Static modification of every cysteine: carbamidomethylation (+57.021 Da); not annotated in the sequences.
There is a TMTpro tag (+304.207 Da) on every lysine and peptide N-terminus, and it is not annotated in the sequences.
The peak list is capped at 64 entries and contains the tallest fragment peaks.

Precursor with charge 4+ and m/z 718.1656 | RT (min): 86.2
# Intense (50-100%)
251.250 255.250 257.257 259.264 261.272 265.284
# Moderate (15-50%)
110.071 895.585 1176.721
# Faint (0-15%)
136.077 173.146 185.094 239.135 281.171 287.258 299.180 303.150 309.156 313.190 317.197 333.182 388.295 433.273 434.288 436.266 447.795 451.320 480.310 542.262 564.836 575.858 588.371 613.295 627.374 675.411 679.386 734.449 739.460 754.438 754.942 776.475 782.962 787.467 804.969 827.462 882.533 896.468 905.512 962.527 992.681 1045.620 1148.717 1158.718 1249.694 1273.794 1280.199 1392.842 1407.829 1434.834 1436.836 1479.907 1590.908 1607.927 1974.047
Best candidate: GTKPPSPYATLSVGETSHK (high, 99%)
Share of listed intensity explained: 18%; Bonds covered: 11 of 18; Protein match: Extended synaptotagmin-1 (Esyt1, A0A8C2MCB3); Residues: 803-821; Taxon: Cricetulus griseus; Observed mass: 2868.633 Da
Identified fragments: {"b3": 895.585, "b6": 1176.721, "immonium H": 110.071, "b8": 1436.836, "immonium Y": 136.077, "y1": 451.320, "b6-H2O": 1158.718, "b10-H2O": 1590.908, "y3": 675.411, "y6": 962.527, "y2": 588.371, "b9++": 754.438, "b10++": 804.969, "b7": 1273.794, "y5": 905.512, "y1-NH3": 434.288}

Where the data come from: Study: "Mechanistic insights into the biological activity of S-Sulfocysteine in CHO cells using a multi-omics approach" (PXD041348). The sample was sourced from Cricetulus griseus. Protease: trypsin. For these measurements the instrument was timsTOF Pro.